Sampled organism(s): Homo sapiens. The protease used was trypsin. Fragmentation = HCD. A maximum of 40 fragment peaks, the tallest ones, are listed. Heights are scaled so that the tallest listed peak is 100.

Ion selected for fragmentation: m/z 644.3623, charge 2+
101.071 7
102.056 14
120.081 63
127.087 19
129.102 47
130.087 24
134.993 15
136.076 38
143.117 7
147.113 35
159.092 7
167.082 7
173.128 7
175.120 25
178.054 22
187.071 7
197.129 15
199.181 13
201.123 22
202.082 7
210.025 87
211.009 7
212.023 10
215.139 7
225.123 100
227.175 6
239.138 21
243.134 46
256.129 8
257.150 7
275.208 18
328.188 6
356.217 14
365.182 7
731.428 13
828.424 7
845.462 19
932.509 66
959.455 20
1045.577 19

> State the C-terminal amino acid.
That is lysine (K).

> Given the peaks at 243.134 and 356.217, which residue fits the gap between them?
Subtraction gives 113.083, which matches the residue mass of leucine or isoleucine (L/I) (113.084).

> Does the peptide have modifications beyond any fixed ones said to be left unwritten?
Yes (acetylation on the N-terminus).

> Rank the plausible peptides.
[+42.0106]-SLLSNLDEVKK
Confidence: very high, 99%

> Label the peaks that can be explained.
147.113: y1
275.208: y2
731.428: y6
845.462: y7
932.509: y8
1045.577: y9
243.134: b2
356.217: b3
129.102: y1-H2O
130.087: y1-NH3
225.123: b2-H2O
102.056: a1
215.139: a2
173.128: internal-LS-CO
199.181: internal-LL-CO
201.123: internal-LS
202.082: internal-SN
227.175: internal-LL

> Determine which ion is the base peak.
At m/z 225.123 the ion is b2-H2O, which denotes the first 2 residues (SL), charge 1+ after loss of water.

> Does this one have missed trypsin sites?
Count: 1. Location: after K10.